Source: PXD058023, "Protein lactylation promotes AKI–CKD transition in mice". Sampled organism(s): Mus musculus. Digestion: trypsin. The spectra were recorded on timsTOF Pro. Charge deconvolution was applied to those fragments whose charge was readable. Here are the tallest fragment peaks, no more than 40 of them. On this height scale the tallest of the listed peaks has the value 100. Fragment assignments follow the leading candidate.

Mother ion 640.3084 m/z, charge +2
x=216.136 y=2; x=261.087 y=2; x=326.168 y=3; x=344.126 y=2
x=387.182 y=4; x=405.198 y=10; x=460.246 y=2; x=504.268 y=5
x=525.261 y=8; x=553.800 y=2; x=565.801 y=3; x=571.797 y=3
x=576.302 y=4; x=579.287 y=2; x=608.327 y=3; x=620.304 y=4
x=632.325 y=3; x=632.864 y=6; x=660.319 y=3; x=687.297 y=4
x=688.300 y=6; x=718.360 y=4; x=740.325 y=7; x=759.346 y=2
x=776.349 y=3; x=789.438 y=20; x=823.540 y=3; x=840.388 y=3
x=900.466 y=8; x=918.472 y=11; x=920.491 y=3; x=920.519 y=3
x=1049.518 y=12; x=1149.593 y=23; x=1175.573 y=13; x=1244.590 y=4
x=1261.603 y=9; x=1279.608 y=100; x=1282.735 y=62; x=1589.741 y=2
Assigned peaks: 405.198 -> y3 +EEK, 504.268 -> y4 +V, 789.438 -> y6 +K[+86.0368]A, 918.472 -> y7 +E, 1049.518 -> y8 +M, 525.261 -> y8++, 776.349 -> b6, 387.182 -> y3-H2O, 900.466 -> y7-H2O, 344.126 -> b3-H2O, 687.297 -> b5-H2O, 1279.608 -> prec
Rank 1: ETMEK[+86.0368]AVEEK - 90%
Bonds covered: 5 of 9
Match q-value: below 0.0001
Protein: Endoplasmic reticulum chaperone BiP (Hspa5, P20029)
Location: 593-602
Measured neutral mass: 1278.602 Da